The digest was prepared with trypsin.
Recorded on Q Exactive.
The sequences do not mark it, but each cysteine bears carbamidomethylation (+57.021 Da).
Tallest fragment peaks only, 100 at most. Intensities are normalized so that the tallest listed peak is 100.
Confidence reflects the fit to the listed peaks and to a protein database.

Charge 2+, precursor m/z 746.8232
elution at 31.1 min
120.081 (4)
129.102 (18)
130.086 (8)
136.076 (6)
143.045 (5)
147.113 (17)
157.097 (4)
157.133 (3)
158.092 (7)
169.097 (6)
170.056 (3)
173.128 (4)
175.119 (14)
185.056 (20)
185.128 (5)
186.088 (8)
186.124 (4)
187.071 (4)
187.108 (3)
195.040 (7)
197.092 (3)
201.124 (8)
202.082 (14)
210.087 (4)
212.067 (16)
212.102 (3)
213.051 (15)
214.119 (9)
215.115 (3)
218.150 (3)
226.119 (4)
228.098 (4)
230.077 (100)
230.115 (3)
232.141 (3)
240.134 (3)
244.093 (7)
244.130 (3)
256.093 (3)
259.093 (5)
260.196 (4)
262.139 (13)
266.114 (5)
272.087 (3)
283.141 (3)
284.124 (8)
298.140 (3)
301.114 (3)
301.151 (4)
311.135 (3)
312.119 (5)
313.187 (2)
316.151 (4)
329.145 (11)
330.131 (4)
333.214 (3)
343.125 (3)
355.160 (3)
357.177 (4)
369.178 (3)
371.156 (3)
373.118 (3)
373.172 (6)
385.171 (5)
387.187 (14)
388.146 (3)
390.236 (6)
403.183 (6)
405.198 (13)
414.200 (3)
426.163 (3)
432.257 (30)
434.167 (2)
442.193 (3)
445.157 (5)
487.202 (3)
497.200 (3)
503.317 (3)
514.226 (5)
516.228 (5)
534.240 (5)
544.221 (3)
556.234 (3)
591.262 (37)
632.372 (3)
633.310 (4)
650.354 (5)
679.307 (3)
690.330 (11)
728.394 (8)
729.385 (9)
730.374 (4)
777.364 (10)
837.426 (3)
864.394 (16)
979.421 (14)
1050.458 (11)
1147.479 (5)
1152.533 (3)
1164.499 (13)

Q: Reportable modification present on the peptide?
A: Yes (methylation on E12).

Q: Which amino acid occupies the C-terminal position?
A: K, lysine.

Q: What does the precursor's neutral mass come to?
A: 1491.632 Da; that is (m/z − 1.00728) times 2.

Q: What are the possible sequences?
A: DNVNADSSVGEE[+14.0157]DK
Chance of being right: 0.85
Next best: none in contention

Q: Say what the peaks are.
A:
| m/z | ion |
|---|---|
| 230.077 | b2 |
| 591.262 | y5 |
| 129.102 | y1-H2O |
| 147.113 | y1 |
| 212.067 | b2-H2O |
| 864.394 | y8 |
| 213.051 | b2-NH3 |
| 387.187 | y3-H2O |
| 979.421 | y9 |
| 202.082 | a2 |
| 1164.499 | y11 |
| 405.198 | y3 |
| 262.139 | y2 |
| 1050.458 | y10 |
| 690.330 | y6 |
| 329.145 | b3 |
| 777.364 | y7 |
| 214.119 | NV internal |
| 130.086 | y1-NH3 |
| 186.088 | NA internal |
| 158.092 | NA-CO internal |
| 169.097 | SV-H2O internal |
| 373.172 | SVGE internal |
| 259.093 | E[+14.0157]D internal |
| 445.157 | GEE[+14.0157]D internal |
| 516.228 | y4-H2O |
| 1147.479 | y11-NH3 |
| 514.226 | b5 |
| 534.240 | y4 |
| 312.119 | b3-NH3 |
| 187.071 | AD internal |
| 186.124 | NV-CO internal |
| 330.131 | GEE[+14.0157] internal |
| 301.151 | a3 |
| 157.097 | VG internal |
| 187.108 | SV internal |
| 311.135 | b3-H2O |
| 497.200 | b5-NH3 |
| 244.130 | y2-H2O |
| 426.163 | b4-NH3 |
| 301.114 | NAD internal |
| 388.146 | NADS internal |